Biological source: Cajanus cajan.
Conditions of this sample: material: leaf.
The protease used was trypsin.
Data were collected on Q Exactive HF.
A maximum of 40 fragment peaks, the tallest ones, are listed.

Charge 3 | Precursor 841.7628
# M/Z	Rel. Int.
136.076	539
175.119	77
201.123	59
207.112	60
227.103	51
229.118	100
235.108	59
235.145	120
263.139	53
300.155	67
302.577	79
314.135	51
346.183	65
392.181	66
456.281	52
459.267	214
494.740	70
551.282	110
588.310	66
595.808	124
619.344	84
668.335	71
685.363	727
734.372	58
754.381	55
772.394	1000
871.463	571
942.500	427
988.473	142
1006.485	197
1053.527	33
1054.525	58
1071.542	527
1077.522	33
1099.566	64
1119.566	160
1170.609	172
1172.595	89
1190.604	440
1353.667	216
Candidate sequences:
  KVDLYDNGTIAYVEAVSPELGNR | very high
Modifications: none
Mass error: +0.5 ppm
Intensity explained: 98%
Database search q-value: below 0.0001
Protein: AAA+ ATPase domain-containing protein (KK1_027962, A0A151S648)
Residues: 115-137
Organism: Cajanus cajan
Measured neutral mass: 2522.267 Da
Order not shown by the fragments: K1-L4, N7-T9, G21-N22
Ion assignments:
ion	m/z
imm(Y)	136.076
y1	175.119
int(DL-CO)	201.123
int(AY-CO)	207.112
int(PE)	227.103
int(DL)	229.118
int(AY)	235.108
int(YV-CO)	235.145
int(YV)	263.139
int(VEA)	300.155
int(SPE)	314.135
y3	346.183
int(DLY)	392.181
b4	456.281
y4	459.267
b9-H2O++	494.740
b10-H2O++	551.282
y5	588.310
b11++	595.808
b5	619.344
y6-NH3	668.335
y6	685.363
b6	734.372
y7-H2O	754.381
y7	772.394
y8	871.463
y9	942.500
b9-H2O	988.473
b9	1006.485
y10-H2O	1053.527
y10-NH3	1054.525
y10	1071.542
b10	1119.566
y11	1170.609
b11-H2O	1172.595
b11	1190.604
b12	1353.667